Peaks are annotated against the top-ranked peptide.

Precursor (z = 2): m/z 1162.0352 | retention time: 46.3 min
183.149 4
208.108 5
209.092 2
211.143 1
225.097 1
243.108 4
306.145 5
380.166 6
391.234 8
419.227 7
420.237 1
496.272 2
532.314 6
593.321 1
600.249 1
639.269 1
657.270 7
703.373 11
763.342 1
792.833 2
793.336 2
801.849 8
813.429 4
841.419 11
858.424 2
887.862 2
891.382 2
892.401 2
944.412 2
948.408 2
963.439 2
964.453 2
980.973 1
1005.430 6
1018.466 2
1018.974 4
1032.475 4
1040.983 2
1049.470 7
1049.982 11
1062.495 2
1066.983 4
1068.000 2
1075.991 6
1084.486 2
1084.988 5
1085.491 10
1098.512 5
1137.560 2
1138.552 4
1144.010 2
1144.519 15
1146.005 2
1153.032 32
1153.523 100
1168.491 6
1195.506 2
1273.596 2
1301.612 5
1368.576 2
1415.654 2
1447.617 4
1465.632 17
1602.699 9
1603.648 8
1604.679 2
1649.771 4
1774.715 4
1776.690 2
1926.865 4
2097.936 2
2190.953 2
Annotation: [(243.108, "y2"), (380.166, "y3"), (600.249, "y5"), (657.270, "y6"), (891.382, "y8"), (948.408, "y9"), (1005.430, "y10"), (1168.491, "y11"), (1368.576, "y13"), (1465.632, "y14"), (1602.699, "y15"), (801.849, "y15^2"), (1774.715, "y17"), (887.862, "y17^2"), (944.412, "y18^2"), (2097.936, "y20"), (1049.470, "y20^2"), (1040.983, "b20^2"), (1084.486, "b21^2"), (225.097, "y2-H2O"), (639.269, "y6-H2O"), (1447.617, "y14-H2O"), (792.833, "y15-H2O^2"), (208.108, "b2-H2O"), (209.092, "b2-NH3"), (306.145, "b3-NH3"), (419.227, "b4-NH3"), (532.314, "b5-NH3"), (703.373, "b7-H2O"), (841.419, "b8-NH3"), (1137.560, "b11-H2O"), (1138.552, "b11-NH3"), (1301.612, "b12-NH3"), (1415.654, "b14-NH3"), (1649.771, "b16-NH3"), (1926.865, "b19-NH3"), (963.439, "b19-H2O^2"), (1032.475, "b20-NH3^2"), (1075.991, "b21-NH3^2"), (1153.032, "precursor-H2O^2"), (1153.523, "precursor-NH3^2"), (183.149, "int PL-CO"), (211.143, "int PL"), (496.272, "int PLLGD"), (793.336, "y15-H2O^2 13C")]
First choice: QPPLLGDHPAEYGGPHGGYHSH (confidence 99%)
Modified residues: none
Calculated monoisotopic mass: 2322.0566 Da
Intensity explained: 76%
Protein: Heterogeneous nuclear ribonucleoprotein L (HNRNPL, P14866)
Species: Homo sapiens
Measured neutral mass: 2322.056 Da
Stretches of unproven order: Q1-P2, P3-L4, G6-D7, A10-E11, P15-H16, G18-Y19

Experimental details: Species: Homo sapiens. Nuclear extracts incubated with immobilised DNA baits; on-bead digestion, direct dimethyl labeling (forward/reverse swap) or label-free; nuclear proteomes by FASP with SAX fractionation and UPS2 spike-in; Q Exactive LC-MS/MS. Conditions of this sample: strain: K562; treatment: none (nuclear proteome); extract: nuclear extract, FASP digest; method: label-free, SAX fractionation; fraction: SAX pH 6. The peptide ions were fragmented by HCD.